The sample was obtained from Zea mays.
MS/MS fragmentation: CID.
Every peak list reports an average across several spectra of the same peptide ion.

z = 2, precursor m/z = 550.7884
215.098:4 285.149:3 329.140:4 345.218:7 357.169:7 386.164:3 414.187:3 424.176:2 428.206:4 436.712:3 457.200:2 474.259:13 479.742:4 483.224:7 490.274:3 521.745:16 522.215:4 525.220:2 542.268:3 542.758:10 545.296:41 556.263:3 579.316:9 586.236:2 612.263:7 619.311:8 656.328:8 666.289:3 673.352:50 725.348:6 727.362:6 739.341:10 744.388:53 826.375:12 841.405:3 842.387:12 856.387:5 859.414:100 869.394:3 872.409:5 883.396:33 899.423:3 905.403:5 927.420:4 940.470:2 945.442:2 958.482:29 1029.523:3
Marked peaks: 215.098 -> internal VD; 329.140 -> internal QAE; 345.218 -> y3; 357.169 -> b4; 386.164 -> internal DAQA; 414.187 -> internal VDAQ; 428.206 -> b5; 474.259 -> y4; 479.742 -> y9^2; 542.268 -> precursor-17^2; 545.296 -> y5; 556.263 -> b6; 656.328 -> y6-17; 673.352 -> y6; 727.362 -> y7-17; 744.388 -> y7; 841.405 -> y8-18; 842.387 -> y8-17; 859.414 -> y8; 940.470 -> y9-18; 958.482 -> y9; 1029.523 -> y10
Candidates:
1. AAVDAQAEAVR, 99%
Modifications: none | Molecular formula: C45H77N15O17 | Theoretical neutral mass: 1099.5622 Da | Explained intensity: 68% | Cleavages seen: 8 of 10 | Order not shown by the fragments: A9-R11